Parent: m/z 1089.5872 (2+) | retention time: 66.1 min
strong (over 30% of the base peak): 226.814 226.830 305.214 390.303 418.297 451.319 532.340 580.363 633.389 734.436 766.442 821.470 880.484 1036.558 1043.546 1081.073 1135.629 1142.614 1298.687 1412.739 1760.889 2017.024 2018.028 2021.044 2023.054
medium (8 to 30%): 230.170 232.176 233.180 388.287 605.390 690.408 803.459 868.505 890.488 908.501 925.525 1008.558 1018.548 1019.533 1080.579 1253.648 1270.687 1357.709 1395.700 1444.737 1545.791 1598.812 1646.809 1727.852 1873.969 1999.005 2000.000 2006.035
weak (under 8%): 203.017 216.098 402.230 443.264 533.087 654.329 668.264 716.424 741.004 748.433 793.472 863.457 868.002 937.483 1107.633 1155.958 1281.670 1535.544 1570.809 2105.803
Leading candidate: [TMTpro]-INTTSSQVYNWEK[TMTpro]
Estimated probability: 99%
Matched intensity: 74%
Bond coverage: 12 of 12
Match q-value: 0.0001
Protein: Aconitate hydratase (acnA, Q6MIH9)
Position in protein: 627-639
Protein's organism: Bdellovibrio bacteriovorus
Observed mass: 2177.160 Da
Fragment ions: int. NT (216.098) | whole tag (305.214) | a1 (390.303) | b1 (418.297) | y1 (451.319) | b2 (532.340) | y2 (580.363) | a3 (605.390) | b3 (633.389) | b4-H2O (716.424) | b4 (734.436) | y3-H2O (748.433) | y3 (766.442) | a5 (793.472) | b5-H2O (803.459) | b5 (821.470) | y4-NH3 (863.457) | y4 (880.484) | b6-H2O (890.488) | b6 (908.501) | a7 (1008.558) | b7-H2O (1018.548) | b7-NH3 (1019.533) | b7 (1036.558) | y5 (1043.546) | prec-H2O++ (1080.579) | prec-NH3++ (1081.073) | a8 (1107.633) | b8 (1135.629) | y6 (1142.614) | y7-NH3 (1253.648) | y7 (1270.687) | b9-NH3 (1281.670) | b9 (1298.687) | y8 (1357.709) | b10-NH3 (1395.700) | b10 (1412.739) | y9 (1444.737) | y10 (1545.791) | a11 (1570.809) | b11 (1598.812) | b12 (1727.852) | y12 (1760.889)

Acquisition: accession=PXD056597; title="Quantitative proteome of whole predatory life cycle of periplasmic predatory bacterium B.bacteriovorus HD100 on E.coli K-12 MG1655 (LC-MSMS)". The biological material was derived from Bdellovibrio bacteriovorus HD100. Experimental condition: strain: HD100 and K-12 MG1655; material: cell pellet; genotype: wild type; medium: Ca/HEPES buffer. Proteolysis was carried out with trypsin. Acquired on Orbitrap Fusion Lumos.